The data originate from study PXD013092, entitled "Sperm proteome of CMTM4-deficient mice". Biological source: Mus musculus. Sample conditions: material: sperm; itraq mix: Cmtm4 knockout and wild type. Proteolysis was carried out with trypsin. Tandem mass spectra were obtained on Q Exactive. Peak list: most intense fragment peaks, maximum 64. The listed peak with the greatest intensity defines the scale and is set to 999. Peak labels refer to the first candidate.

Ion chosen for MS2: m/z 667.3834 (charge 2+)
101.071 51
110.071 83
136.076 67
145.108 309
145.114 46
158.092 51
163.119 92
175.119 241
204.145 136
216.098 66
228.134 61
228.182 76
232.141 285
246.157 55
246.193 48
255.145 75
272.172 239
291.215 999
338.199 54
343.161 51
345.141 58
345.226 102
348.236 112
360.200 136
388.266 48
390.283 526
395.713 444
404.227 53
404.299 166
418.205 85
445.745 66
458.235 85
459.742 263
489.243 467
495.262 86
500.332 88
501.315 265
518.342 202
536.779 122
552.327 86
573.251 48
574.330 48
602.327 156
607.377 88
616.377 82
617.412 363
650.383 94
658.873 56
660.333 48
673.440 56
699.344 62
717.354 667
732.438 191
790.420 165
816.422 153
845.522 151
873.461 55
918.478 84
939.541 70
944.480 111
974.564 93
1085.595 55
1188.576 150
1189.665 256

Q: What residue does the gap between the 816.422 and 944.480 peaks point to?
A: Between the peaks lies a gap of 128.058, matching glutamine (Q), for which the residue mass is 128.059.

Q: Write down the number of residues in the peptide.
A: Residues: 9.

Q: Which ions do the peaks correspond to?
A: 101.07 -> imm Q; 145.11 -> cleaved tag; 204.15 -> a1; 228.13 -> int. VQ; 232.14 -> b1; 291.22 -> y1; 343.16 -> int. DVQ; 360.20 -> b2; 390.28 -> y2; 489.24 -> b3; 500.33 -> y3-H2O; 501.32 -> y3-NH3; 518.34 -> y3; 574.33 -> a4; 602.33 -> b4; 617.41 -> y4; 658.87 -> prec-NH3(2+); 699.34 -> b5-H2O; 717.35 -> b5; 732.44 -> y5; 816.42 -> b6; 845.52 -> y6; 944.48 -> b7; 974.56 -> y7; 1085.60 -> y8-NH3

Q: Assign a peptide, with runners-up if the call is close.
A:
1. [iTRAQ4plex]-SQELDVQVK[iTRAQ4plex], almost certain

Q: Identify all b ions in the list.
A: b1, b2, b3, b4, b5, b6 and b7.